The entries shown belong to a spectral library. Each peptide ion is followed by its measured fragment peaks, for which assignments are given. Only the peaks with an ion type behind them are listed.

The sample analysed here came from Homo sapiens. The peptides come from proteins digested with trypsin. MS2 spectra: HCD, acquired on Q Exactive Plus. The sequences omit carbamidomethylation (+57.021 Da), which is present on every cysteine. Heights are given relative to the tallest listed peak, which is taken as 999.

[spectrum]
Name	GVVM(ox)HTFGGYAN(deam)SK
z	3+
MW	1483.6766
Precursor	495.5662
ProductMz	intensity	label
110.072	385	Imm-H
120.081	257	Imm-F
129.102	999	a_2
130.087	109	y_1-17
136.076	296	Imm-Y
147.113	190	y_1
157.097	114	b_2
166.086	128	y_3-18^2
216.134	47	y_2-18
221.103	65	HT-18 internal
234.145	392	y_2
239.113	60	HT internal
278.114	33	GGY internal
285.101	48	M(ox)H internal
349.173	126	y_3
384.171	26	VM(ox)H internal
420.209	71	y_4
532.747	57	y_10-18^2
541.746	27	y_10^2
542.251	37	y_10^2 isotope
583.269	28	y_5
697.314	72	y_7
844.385	76	y_8
945.434	50	y_9
Confidence: confident, 99%